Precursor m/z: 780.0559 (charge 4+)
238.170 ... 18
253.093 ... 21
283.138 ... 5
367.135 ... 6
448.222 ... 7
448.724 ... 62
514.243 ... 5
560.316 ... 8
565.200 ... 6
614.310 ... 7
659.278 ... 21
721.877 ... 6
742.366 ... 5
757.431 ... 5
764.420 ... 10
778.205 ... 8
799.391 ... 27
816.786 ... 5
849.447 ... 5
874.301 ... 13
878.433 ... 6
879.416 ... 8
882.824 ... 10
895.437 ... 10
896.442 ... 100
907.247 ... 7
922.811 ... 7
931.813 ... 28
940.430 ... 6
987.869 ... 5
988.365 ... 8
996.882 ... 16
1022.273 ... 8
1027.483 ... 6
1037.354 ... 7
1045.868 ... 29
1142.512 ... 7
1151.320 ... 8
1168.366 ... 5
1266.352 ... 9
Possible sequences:
1. DHNS(ph)EDEDEDK(+4)YADDIDMPGQNFDSK(+4) (confidence 0.99)
Modified residues: phosphorylation on S4, a SILAC label on K11 and a SILAC label on K26
Taxon: Homo sapiens
Residues the ladder does not order: D1-H2, S4-D6, K11-A13, N22-D24, S25-K26
Peaks accounted for: 238.170: y2 | 253.093: b2 | 283.138: internal PGQ | 367.135: b3 | 448.724: y8(2+) | 514.243: y9(2+) | 565.200: b5-98 | 614.310: y5 | 659.278: internal PGQNFD | 742.366: y6 | 778.205: b6 | 799.391: y7 | 816.786: b13(2+) | 874.301: b14(2+) | 878.433: y8-18 | 879.416: y8-17 | 882.824: b15-98(2+) | 896.442: y8 | 907.247: b7 | 922.811: b15-18(2+) | 931.813: b15(2+) | 988.365: b16(2+) | 996.882: b17-98(2+) | 1022.273: b8 | 1027.483: y9 | 1037.354: b17-17(2+) | 1045.868: b17(2+) | 1142.512: y10 | 1151.320: b9 | 1168.366: b10-98 | 1266.352: b10

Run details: Taxon: Homo sapiens. Recorded for this sample: strain: Jurkat (CD22BBz CAR clone) co-incubated with NALM6; material: cells; time: 15 min co-incubation; extract: phosphopeptides (TiO2 and Fe-NTA enrichment); fraction: high pH fraction 5. The digesting enzyme was trypsin. Mass spectrometer Q Exactive HF-X, fragmentation HCD.